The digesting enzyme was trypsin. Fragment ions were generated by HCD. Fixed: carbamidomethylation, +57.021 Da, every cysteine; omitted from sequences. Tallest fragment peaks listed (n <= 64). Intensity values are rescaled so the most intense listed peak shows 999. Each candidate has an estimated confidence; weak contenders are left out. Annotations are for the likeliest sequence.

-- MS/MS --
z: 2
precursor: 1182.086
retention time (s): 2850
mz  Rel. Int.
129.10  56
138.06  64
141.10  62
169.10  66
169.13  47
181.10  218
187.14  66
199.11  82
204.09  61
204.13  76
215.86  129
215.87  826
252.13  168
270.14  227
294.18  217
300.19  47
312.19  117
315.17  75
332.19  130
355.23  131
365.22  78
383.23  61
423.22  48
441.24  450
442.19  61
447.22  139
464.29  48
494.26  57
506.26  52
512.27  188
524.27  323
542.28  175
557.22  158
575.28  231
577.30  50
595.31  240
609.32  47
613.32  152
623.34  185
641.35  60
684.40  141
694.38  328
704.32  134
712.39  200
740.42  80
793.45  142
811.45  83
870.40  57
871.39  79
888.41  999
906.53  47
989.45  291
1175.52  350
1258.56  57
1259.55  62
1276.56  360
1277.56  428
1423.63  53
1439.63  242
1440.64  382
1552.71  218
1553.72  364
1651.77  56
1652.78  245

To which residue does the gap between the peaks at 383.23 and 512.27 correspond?
gap=129.04; residue=glutamate (E); residue mass=129.04

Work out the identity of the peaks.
{"888.41": "y8", "441.24": "int. PTIE", "1277.56": "y12+i", "1440.64": "y13+i", "1553.72": "y14+i", "1276.56": "y12", "1175.52": "y11", "694.38": "b7-H2O", "989.45": "y9", "1439.63": "y13", "595.31": "b6-H2O", "575.28": "y5", "270.14": "b3", "181.10": "int. PT-H2O", "1552.71": "y14", "294.18": "int. PTI-H2O", "712.39": "b7", "512.27": "b5", "542.28": "int. PTIET", "252.13": "b3-H2O", "557.22": "int. PSEQD", "613.32": "b6", "793.45": "b8-H2O", "684.40": "a7", "447.22": "y4", "704.32": "y6", "355.23": "a4", "332.19": "y3", "312.19": "int. PTI", "811.45": "b8", "199.11": "int. PT", "365.22": "b4-H2O", "204.13": "y2", "315.17": "y3-NH3", "169.10": "b2", "1259.55": "y12-NH3", "141.10": "a2", "442.19": "int. PSEQ", "383.23": "b4", "641.35": "int. PTIETV", "1258.56": "y12-H2O", "870.40": "y8-H2O", "494.26": "b5-H2O", "1651.77": "y15", "129.10": "y1-H2O", "300.19": "int. TVV", "906.53": "b9-H2O"}

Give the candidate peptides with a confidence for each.
APTIETVVLYTGETPSEQDQGK
How sure: secure, 99%

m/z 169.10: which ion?
At m/z 169.10 the ion is b2, which denotes the first 2 residues (AP), charge 1+.